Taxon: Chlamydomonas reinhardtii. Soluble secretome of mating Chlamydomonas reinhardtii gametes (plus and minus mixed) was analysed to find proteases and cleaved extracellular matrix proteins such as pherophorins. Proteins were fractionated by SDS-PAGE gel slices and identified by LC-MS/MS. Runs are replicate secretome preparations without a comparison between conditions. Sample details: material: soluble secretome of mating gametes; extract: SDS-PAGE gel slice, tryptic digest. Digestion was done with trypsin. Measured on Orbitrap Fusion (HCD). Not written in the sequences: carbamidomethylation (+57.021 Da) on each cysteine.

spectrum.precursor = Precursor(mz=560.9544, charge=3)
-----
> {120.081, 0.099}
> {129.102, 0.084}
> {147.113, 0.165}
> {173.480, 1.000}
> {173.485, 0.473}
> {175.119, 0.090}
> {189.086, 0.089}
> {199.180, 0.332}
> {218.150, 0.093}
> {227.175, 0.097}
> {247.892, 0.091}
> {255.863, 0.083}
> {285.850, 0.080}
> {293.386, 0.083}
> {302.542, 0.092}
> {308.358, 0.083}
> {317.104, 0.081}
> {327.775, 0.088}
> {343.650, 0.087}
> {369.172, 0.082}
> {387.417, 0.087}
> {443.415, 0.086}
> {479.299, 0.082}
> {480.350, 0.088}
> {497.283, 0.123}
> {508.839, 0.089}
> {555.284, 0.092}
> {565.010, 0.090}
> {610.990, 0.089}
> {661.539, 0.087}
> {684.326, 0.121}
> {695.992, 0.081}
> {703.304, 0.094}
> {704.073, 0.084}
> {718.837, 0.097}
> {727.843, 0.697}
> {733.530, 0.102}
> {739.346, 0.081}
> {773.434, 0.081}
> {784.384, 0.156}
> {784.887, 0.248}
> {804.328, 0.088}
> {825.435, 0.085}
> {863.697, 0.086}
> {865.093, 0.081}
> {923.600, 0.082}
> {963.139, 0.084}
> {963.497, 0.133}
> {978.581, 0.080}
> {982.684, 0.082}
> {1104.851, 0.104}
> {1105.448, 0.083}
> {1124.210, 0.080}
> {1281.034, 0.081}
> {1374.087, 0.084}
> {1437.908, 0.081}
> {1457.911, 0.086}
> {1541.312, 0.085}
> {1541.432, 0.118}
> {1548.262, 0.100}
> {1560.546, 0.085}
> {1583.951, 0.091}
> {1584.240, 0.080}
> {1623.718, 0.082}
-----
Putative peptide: ILSEEFGW[+15.9949]DKEIAK
ID confidence: 35%
Next best: something else 65%
Precursor neutral mass: 1679.841 Da
Interpreted peaks:
147.113,y1+ +K
218.150,y2+ +A
555.284,y9++
684.326,y11++ +EE
727.843,y12++ +S
784.384,y13++ +L
227.175,b2+ +IL
129.102,y1-H2O+
718.837,y12-H2O++
199.180,a2+
120.081,imm. F
784.887,y13++ M+1